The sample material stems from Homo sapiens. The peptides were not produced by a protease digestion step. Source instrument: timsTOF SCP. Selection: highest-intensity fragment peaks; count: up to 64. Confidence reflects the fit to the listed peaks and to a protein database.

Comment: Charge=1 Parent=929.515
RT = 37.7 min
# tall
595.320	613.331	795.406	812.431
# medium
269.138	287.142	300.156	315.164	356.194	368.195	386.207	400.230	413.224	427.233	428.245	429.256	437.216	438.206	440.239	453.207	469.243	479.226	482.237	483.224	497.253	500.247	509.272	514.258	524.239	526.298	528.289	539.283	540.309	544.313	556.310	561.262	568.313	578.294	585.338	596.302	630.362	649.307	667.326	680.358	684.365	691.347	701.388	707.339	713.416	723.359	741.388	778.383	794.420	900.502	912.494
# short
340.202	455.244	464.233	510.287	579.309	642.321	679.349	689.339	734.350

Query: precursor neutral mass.
Result 928.508 Da; calc: (m/z − 1.00728) × 1.

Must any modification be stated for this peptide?
No.

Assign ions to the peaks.
544.313 (y5), 287.142 (b3 +GQT), 386.207 (b4 +V), 500.247 (b5 +N), 613.331 (b6 +L), 741.388 (b7 +Q), 812.431 (b8 +A), 368.195 (b4-H2O), 482.237 (b5-H2O), 483.224 (b5-NH3), 595.320 (b6-H2O), 596.302 (b6-NH3), 794.420 (b8-H2O), 795.406 (b8-NH3), 585.338 (a6), 912.494 (prec-NH3), 315.164 (int. TVN), 356.194 (int. NLQ), 427.233 (int. NLQA)

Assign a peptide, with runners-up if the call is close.
GQTVNLQAV
Confidence: firm, 99%
Could also be: none

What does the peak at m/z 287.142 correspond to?
The ion b3 gives the peak at m/z 287.142; it corresponds to the first 3 residues (GQT), charge 1+.